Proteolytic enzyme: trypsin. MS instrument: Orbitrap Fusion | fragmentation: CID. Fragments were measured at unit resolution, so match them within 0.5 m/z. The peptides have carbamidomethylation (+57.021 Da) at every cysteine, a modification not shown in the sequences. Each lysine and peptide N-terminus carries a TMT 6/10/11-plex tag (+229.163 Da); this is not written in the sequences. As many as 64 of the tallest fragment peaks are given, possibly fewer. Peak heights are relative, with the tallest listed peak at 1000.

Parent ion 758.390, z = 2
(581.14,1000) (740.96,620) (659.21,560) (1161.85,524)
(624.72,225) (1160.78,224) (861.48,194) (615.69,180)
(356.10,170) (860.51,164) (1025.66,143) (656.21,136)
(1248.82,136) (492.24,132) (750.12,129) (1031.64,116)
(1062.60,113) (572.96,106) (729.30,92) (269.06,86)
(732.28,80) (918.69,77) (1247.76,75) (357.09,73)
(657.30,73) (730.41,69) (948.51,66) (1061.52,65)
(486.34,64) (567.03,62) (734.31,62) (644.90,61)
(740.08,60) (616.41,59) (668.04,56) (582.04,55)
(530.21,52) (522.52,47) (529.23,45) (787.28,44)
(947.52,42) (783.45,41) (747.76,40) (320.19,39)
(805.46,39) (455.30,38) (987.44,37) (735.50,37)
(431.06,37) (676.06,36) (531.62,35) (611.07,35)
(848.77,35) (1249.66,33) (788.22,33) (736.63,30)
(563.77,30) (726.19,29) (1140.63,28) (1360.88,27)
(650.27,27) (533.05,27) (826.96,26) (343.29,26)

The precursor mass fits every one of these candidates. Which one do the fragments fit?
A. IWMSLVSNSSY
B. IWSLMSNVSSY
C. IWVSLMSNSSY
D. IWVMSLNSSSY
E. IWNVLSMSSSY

IWSLMSNVSSY, option B.

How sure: 0.99
Peaks accounted for: y2 (269.06) | y3 (356.10) | y4 (455.30) | y6 (656.21) | y7 (787.28) | y9 (987.44) | b1 (343.29) | b2 (529.23) | b3 (616.41) | b4 (729.30) | b5 (860.51) | b6 (947.52) | b7 (1061.52) | b8 (1160.78) | b9 (1247.76) | y6+i (657.30)